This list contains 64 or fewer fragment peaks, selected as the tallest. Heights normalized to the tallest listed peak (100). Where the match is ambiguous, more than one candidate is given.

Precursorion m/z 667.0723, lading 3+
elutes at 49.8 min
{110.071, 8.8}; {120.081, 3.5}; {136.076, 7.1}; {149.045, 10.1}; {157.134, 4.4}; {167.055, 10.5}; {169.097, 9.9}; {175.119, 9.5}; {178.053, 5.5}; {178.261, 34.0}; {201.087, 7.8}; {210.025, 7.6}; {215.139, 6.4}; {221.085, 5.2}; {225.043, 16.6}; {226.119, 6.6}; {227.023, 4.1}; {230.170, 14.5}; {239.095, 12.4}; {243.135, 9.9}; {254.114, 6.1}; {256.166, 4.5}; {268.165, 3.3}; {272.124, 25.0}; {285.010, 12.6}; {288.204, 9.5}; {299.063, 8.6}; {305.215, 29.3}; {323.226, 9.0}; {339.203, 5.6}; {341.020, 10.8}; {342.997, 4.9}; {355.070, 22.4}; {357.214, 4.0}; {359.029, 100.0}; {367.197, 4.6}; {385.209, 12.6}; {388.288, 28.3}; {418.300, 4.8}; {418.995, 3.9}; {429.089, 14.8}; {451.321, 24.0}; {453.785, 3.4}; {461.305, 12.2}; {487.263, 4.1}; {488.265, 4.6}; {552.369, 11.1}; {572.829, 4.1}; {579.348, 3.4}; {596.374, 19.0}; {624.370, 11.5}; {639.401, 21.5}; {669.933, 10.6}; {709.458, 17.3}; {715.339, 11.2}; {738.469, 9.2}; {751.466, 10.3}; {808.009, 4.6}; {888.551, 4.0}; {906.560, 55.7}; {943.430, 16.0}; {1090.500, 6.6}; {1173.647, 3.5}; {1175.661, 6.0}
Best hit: EAAILYK[+304.2071]PAVSTK[+304.2071]
Reliability: high
Molecular formula: C80[13C]14H157N17[15N]4O25; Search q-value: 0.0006; Observed mass: 1998.195 Da; Residues whose order the peaks leave open: E1-A2, P8-A9
Annotation:
- y6+, 906.56
- intact tag, 305.22
- b3+, 272.12
- y1+, 451.32
- y3+, 639.40
- int(LYK[+304.2071]), 709.46
- b4+, 385.21
- y2+, 552.37
- y7++, 669.93
- y8++, 751.47
- y4+, 738.47
- b2+, 201.09
- Imm-Y, 136.08
- b3-H2O+, 254.11
- b4-H2O+, 367.20
- y9++, 808.01
- int(AAI), 256.17
- y6-H2O+, 888.55
- a4+, 357.21
- y6++, 453.79
- int(PAV), 268.17

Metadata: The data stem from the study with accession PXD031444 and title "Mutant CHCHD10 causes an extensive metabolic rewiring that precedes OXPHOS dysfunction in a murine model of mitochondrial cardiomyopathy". organism=Mus musculus. Conditions of this sample: material: heart. Digest: trypsin. Instrument: Orbitrap Fusion Lumos, HCD.